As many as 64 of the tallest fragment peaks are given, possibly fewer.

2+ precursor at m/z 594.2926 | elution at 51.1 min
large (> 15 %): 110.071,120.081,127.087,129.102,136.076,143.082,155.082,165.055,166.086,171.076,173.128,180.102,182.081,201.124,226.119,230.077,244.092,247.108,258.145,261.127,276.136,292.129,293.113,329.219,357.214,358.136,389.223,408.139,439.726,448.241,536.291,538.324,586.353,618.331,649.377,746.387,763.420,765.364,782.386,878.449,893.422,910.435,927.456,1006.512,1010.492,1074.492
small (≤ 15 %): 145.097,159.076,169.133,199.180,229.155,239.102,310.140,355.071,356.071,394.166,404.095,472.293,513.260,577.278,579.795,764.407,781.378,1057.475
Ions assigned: 182.081: y_1; 310.140: y_2; 927.456: y_7; 1074.492: y_8; 261.127: b_2; 389.223: b_3; 536.291: b_4; 649.377: b_5; 763.420: b_6; 878.449: b_7; 439.726: b_7^2; 1006.512: b_8; 292.129: y_2-H2O; 293.113: y_2-NH3; 408.139: y_3-NH3; 910.435: y_7-NH3; 1010.492: y_8-CH4SO; 1057.475: y_8-NH3; 472.293: b_4-CH4SO; 746.387: b_6-NH3; 358.136: int NDQ; 120.081: imm. F; 136.076: imm. Y
First choice: IM(ox)KFINDQY
ID confidence: 99%
Calculated mass: 1186.5692 Da | Error: +1.2 ppm | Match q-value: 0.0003 | Protein: Septin-9 (SEPTIN9, Q9UHD8) | Position in protein: 379-387 | Protein's organism: Homo sapiens | Precursor neutral mass: 1186.571 Da | Residues the ladder does not order: none

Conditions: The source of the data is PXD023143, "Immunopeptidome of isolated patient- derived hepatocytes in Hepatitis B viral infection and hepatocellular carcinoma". Taxonomy: Homo sapiens. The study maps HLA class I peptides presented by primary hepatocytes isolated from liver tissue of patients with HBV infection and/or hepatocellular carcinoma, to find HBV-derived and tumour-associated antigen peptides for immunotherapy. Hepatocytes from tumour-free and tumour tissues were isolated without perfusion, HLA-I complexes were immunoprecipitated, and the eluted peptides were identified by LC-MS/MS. Conditions of this sample: extract: HLA-I bound peptides (immunoprecipitation). Protease: none. Precursors were fragmented using HCD; instrument: Orbitrap Fusion Lumos.